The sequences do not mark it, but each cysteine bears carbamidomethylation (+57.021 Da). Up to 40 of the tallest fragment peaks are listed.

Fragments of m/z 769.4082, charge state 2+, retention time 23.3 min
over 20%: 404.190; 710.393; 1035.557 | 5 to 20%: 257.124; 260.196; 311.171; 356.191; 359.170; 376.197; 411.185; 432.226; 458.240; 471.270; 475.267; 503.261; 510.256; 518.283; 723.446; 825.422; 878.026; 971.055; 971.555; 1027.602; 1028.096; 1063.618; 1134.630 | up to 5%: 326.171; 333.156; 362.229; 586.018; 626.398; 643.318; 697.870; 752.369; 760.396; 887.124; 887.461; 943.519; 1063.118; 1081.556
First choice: AGGAFVPIDPAAPAQR, 90%
Modifications: none | Elemental formula: C69H108N20O20 | Explained intensity: 61% | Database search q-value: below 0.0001 | Source protein: Non-ribosomal peptide synthase/polyketide synthase (HNV28_00820, A0A7Y4MPZ5) | Protein's organism: Myxococcus xanthus | Neutral mass: 1536.802 Da | Order not shown by the fragments: A1-A4, P7-I8, P10-A12, P13-R16
What each peak is: 1035.557 y10, 710.393 y7, 404.190 b5, 475.267 a6, 503.261 b6, 311.171 internal AAPA, 376.197 a5, 257.124 b4, 518.283 y10++, 825.422 y8, 1134.630 y11, 471.270 y4, 333.156 internal GGAF, 326.171 internal PID

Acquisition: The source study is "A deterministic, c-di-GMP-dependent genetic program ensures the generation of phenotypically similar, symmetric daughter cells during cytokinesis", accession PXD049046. Sample organism: Myxococcus xanthus. Recorded for this sample: material: cells; treatment: biotin 100 µM and cephalexin 35 µg/ml; time: 4 h; medium: 1% CTT liquid medium; extract: streptavidin enrichment of biotinylated proteins, on-bead tryptic digest. The digestion used trypsin. Instrument and fragmentation method: Orbitrap Exploris 480, HCD.